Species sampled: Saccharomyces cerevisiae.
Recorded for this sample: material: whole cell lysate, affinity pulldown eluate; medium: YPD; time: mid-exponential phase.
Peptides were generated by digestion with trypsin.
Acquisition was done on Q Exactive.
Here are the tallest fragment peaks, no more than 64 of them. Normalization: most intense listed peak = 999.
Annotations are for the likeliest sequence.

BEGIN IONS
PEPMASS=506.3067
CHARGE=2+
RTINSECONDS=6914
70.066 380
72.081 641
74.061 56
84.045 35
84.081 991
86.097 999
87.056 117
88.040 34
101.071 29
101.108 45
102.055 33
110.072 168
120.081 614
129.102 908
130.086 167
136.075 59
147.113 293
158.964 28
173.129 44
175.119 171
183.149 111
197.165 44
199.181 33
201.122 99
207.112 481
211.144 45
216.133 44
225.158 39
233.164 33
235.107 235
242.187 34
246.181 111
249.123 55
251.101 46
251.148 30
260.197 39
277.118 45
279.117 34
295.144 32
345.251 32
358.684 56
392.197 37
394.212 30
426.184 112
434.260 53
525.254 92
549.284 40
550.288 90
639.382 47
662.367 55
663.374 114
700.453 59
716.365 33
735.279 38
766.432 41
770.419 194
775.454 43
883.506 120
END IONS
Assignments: [(86.10, "imm(L/I)"), (84.08, "imm(K-NH3)"), (129.10, "y1-H2O"), (72.08, "imm(V)"), (120.08, "imm(F)"), (147.11, "y1"), (770.42, "y6"), (130.09, "y1-NH3"), (883.51, "y7"), (426.18, "int MFF"), (246.18, "y2"), (525.25, "int MFFV"), (639.38, "y5"), (101.11, "a1"), (766.43, "b6"), (225.16, "b2-NH3"), (392.20, "int LMF"), (242.19, "b2"), (345.25, "y3"), (394.21, "int FFV")]
Likeliest peptide: KLMFFVVK, probability 99%
Calculated mass: 1010.5987 Da; Error: +0.1 ppm; Backbone bonds with an ion: 6 of 7; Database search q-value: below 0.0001; Species: Saccharomyces cerevisiae; Neutral mass: 1010.599 Da